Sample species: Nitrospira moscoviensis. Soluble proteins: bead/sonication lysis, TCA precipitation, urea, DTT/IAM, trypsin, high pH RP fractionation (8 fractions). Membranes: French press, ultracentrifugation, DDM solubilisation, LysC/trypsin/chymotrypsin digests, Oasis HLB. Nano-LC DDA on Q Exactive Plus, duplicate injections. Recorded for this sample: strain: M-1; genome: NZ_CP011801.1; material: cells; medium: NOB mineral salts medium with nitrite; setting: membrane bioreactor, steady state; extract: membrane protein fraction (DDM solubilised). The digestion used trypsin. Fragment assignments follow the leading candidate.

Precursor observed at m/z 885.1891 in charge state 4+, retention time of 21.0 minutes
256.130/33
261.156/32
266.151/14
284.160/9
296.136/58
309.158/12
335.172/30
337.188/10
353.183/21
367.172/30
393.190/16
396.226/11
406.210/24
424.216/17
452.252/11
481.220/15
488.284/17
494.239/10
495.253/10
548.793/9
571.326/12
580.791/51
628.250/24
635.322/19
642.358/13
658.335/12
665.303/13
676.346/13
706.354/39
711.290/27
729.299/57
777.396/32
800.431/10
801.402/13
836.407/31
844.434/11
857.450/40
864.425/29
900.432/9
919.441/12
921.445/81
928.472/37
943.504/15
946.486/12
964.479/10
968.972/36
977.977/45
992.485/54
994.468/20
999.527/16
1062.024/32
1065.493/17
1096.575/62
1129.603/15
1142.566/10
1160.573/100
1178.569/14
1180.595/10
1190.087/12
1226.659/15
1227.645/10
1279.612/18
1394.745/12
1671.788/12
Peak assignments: y2 (261.156); y4 (488.284); y5 (635.322); y6 (706.354); y7 (777.396); y8 (864.425); y9 (921.445); y10 (992.485); y12 (1160.573); y12 2+ (580.791); y25 2+ (1180.595); b3 (296.136); b4 (367.172); b6 (481.220); b7 (628.250); b8 (729.299); b12 (1065.493); b13 (1178.569); b14 (1279.612); b18 (1671.788); b18 2+ (836.407); b21 2+ (977.977); b23 2+ (1062.024); y6-CH4SO (642.358); y8-CH4SO (800.431); y9-CH4SO (857.450); y11-CH4SO (999.527); y12-CH4SO (1096.575); y12-H2O (1142.566); y12-CH4SO 2+ (548.793); b8-CH4SO (665.303); b8-H2O (711.290); b20-H2O 2+ (919.441); b21-H2O 2+ (968.972); internal APS (256.130); internal PPA (266.151); internal PSV (284.160); internal PPAA (337.188); internal PAPS (353.183); internal PSHA (393.190); internal PSVPA (452.252); internal PSAPAA (495.253)
Candidate: SHAAGGM[Oxidation]TPPAALTPSHAPSVPAPSAPAAGSAAM[Oxidation]NINK
Conf.: very high, 99%
Chemical formula: C150H241N45O50S2 | Monoisotopic mass: 3536.7140 Da | Mass error: +3.7 ppm | Bonds covered: 20 of 37 | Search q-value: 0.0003 | Species: Nitrospira moscoviensis | Measured neutral mass: 3536.727 Da